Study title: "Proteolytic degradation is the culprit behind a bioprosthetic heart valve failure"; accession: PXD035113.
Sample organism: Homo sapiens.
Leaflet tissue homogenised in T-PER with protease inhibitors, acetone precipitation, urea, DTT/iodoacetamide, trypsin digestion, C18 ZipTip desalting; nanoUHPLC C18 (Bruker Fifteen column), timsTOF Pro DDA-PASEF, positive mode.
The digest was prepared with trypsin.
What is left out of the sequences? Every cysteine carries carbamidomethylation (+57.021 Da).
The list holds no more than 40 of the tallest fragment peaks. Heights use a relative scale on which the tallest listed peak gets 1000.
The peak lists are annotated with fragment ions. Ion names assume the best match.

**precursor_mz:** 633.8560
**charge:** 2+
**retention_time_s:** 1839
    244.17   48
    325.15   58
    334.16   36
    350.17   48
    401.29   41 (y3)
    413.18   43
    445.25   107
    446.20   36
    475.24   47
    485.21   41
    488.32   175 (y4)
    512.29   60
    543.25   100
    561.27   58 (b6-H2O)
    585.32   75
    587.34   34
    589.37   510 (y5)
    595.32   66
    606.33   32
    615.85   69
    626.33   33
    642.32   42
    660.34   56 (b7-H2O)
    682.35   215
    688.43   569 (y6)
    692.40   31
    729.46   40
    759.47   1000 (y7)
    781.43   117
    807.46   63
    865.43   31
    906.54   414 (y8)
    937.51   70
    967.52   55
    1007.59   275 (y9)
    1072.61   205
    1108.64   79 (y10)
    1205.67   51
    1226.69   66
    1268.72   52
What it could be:
1. GTTTFAVTSILR [99%]
PTMs: none | Formula: C56H95N15O18 | Precursor mass error: -0.4 ppm | Backbone bonds with an ion: 8 of 11 | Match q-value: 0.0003 | Protein's organism: Homo sapiens | Observed mass: 1265.697 Da | Peptide ends: one end was not made by the enzyme | Stretches of unproven order: G1-T2, I10-R12